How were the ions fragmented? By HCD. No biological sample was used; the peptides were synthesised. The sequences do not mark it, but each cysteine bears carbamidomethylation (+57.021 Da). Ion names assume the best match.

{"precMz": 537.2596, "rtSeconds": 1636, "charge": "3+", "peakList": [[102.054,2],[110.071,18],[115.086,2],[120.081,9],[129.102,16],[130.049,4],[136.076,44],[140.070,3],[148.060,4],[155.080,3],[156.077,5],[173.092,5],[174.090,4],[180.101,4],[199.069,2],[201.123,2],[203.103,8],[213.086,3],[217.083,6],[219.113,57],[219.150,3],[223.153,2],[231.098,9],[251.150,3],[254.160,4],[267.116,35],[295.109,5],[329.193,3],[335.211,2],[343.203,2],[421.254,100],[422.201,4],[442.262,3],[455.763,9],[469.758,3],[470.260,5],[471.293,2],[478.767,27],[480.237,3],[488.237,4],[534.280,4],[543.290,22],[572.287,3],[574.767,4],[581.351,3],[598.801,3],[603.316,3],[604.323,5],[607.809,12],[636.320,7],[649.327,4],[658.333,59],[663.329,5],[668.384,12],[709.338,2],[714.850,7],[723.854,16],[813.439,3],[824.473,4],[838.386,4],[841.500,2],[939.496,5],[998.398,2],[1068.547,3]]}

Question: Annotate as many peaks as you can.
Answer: 421.25 y8^2 | 658.33 y12^2 | 136.08 Y immonium | 267.12 a2 | 478.77 y9^2 | 543.29 y10^2 | 723.85 y13^2 | 668.38 y6-NH3 | 607.81 y11^2 | 231.10 int. TE | 203.10 int. TE-CO | 714.85 y13-H2O^2 | 173.09 y2 | 295.11 b2 | 939.50 y9-NH3 | 649.33 y12-H2O^2 | 254.16 int. RP | 534.28 y10-H2O^2 | 824.47 y8-NH3 | 598.80 y11-H2O^2 | 1068.55 y10-NH3 | 581.35 y5-NH3 | 329.19 y3 | 469.76 y9-H2O^2 | 155.08 y2-H2O | 213.09 int. TE-H2O | 201.12 int. SL | 841.50 y8 | 102.05 E immonium

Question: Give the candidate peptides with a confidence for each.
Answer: YMTEEDGVSLRRPG
Est. probability: 99%
Other possibilities: none in contention

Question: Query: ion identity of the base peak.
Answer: Peak m/z 421.254 -> y8^2: the last 8 residues (GVSLRRPG), charge 2+.